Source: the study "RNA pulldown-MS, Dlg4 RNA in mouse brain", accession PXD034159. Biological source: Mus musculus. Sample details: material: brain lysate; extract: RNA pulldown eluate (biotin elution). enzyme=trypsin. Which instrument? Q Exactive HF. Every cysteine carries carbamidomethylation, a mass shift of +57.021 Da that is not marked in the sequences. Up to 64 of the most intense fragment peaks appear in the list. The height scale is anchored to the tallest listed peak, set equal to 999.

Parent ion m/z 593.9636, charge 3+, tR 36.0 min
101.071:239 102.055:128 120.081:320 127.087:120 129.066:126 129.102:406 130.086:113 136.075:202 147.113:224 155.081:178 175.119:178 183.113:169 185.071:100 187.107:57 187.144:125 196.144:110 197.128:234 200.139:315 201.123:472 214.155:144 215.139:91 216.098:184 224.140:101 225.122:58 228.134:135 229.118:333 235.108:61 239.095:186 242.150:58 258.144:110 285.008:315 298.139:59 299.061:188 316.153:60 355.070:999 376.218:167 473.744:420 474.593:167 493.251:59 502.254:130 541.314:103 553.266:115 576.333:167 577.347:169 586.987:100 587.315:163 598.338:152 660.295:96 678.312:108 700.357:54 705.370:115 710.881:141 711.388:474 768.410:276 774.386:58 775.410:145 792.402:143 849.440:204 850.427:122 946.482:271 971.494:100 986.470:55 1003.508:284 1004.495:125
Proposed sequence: LDSFSQVGPGSETVTQK, probability 99%
Modified residues: none | Matched intensity: 41% | Backbone bonds with an ion: 11 of 16 | Measured neutral mass: 1778.869 Da
Peak labels:
| m/z | ion |
|---|---|
| 201.123 | a2 |
| 473.744 | y9^2 |
| 129.102 | y1-H2O |
| 229.118 | b2 |
| 120.081 | Imm-F |
| 1003.508 | y10 |
| 946.482 | y9 |
| 101.071 | Imm-Q |
| 147.113 | y1 |
| 849.440 | y8 |
| 576.333 | y5 |
| 376.218 | y3 |
| 792.402 | y7 |
| 502.254 | y10^2 |
| 102.055 | Imm-E |
| 705.370 | y6 |
| 130.086 | y1-NH3 |
| 258.144 | y2-NH3 |
| 678.312 | b6 |
| 660.295 | b6-H2O |
| 316.153 | b3 |
| 493.251 | y10-H2O^2 |
| 298.139 | b3-H2O |
| 774.386 | y7-H2O |
| 986.470 | y10-NH3 |